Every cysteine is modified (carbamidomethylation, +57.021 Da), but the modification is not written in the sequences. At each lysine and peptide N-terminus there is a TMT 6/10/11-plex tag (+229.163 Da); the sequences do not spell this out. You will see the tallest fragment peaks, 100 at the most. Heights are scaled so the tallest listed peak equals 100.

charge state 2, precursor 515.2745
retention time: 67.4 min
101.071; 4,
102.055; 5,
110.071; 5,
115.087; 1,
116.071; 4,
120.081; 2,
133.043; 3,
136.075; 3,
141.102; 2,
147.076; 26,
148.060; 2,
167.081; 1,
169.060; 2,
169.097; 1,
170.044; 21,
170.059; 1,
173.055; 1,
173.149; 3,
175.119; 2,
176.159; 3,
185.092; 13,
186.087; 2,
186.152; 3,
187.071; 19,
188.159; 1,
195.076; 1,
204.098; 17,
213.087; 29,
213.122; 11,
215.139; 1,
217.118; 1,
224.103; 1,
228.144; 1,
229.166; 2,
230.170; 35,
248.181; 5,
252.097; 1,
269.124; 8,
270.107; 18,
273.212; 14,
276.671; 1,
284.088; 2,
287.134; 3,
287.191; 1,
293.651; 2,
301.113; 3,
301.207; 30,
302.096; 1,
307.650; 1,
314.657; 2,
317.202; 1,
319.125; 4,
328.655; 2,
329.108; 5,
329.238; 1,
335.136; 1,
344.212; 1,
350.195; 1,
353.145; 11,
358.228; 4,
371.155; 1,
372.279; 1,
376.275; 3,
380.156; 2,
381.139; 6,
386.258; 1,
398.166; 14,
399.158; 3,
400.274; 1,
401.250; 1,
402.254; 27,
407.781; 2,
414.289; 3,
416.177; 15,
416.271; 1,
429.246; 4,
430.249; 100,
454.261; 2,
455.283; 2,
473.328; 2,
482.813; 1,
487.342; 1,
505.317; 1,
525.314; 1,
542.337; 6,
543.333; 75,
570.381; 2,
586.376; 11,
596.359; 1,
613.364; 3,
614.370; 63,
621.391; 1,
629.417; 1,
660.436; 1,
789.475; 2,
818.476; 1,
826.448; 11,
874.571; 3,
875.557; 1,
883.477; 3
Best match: AELAPDGQ
Assignment confidence: 99%
Could also be: none
PTMs: only the fixed ones; Elemental formula: C41[13C]4H73N10[15N]O16; Explained intensity: 74%; Cleavages seen: 7 of 7; Termini: one end was not made by the enzyme; Residues the ladder does not order: none
Peak labels: 147.076 y1+, 204.098 y2+, 319.125 y3+, 416.177 y4+, 301.207 b1+, 430.249 b2+, 543.333 b3+, 614.370 b4+, 826.448 b6+, 883.477 b7+, 186.087 y2-H2O+, 187.071 y2-NH3+, 301.113 y3-H2O+, 302.096 y3-NH3+, 398.166 y4-H2O+, 596.359 b4-H2O+, 273.212 a1+, 402.254 a2+, 586.376 a4+, 141.102 int(AP-CO), 169.097 int(AP), 173.055 int(DG), 185.092 int(PD-CO), 213.087 int(PD), 270.107 int(PDG), 101.071 imm(Q), 102.055 imm(E), 230.170 tag ion

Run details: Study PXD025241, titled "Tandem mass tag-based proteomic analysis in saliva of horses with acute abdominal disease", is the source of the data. Material from Equus caballus was analysed. The study asks how the salivary proteome of horses changes with acute abdominal disease, to find possible biomarkers. Saliva from diseased horses and healthy horses was labelled with TMT 6-plex and run in multiplexed sets, each containing a pooled internal standard. Sample conditions: material: saliva; mixed conditions: acute abdominal disease and healthy horses with pooled internal standard. Proteins were cut into peptides with trypsin. Measured on Q Exactive Plus.